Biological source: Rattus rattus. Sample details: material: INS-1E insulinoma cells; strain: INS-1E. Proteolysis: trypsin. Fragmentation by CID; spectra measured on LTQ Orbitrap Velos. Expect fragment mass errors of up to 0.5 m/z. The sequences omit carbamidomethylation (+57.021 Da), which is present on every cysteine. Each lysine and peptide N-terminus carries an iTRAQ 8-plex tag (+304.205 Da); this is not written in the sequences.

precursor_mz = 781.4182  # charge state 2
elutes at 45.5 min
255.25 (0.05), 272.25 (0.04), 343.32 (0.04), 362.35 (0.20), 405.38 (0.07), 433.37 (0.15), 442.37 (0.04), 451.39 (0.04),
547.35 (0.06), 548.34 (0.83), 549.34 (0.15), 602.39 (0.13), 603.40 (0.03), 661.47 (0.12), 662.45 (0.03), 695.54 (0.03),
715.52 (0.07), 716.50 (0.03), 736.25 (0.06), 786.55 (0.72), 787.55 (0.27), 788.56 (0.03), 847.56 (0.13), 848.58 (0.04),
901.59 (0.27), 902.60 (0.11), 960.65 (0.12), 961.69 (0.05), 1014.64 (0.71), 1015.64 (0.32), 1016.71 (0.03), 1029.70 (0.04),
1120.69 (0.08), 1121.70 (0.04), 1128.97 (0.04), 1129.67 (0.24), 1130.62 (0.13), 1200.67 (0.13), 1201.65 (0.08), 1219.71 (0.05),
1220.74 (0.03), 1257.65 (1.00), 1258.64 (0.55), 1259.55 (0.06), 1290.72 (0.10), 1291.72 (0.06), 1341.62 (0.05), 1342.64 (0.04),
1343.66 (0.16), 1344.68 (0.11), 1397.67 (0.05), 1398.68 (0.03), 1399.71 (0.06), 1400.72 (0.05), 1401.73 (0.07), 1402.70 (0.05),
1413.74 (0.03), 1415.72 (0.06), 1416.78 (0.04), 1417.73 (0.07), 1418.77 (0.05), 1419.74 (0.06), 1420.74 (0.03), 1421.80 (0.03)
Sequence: GADIDALCVAPR - 99%
Modified residues: only the fixed ones
Formula: C59[13C]7H112N19[15N]O21S
Calculated mass: 1560.8237 Da
Matched intensity: 65%
Order not fixed by the main ion series: P11-R12
Marked peaks: y2-NH3 255.25; y2 272.25; y3 343.32; b1 362.35; a2 405.38; b2 433.37; y4 442.37; y8++ 451.39; b3 548.34; b3 iso1 549.34; y5 602.39; y5 iso1 603.40; b4 661.47; b4 iso1 662.45; y6 715.52; y6 iso1 716.50; y7 786.55; y7 iso1 787.55; b6 847.56; b6 iso1 848.58; y8 901.59; y8 iso1 902.60; b7 960.65; b7 iso1 961.69; y9 1014.64; y9 iso1 1015.64; b8 1120.69; b8 iso1 1121.70; y10 1129.67; y10 iso1 1130.62; y11 1200.67; b9 1219.71; b9 iso1 1220.74; b10 1290.72; b10 iso1 1291.72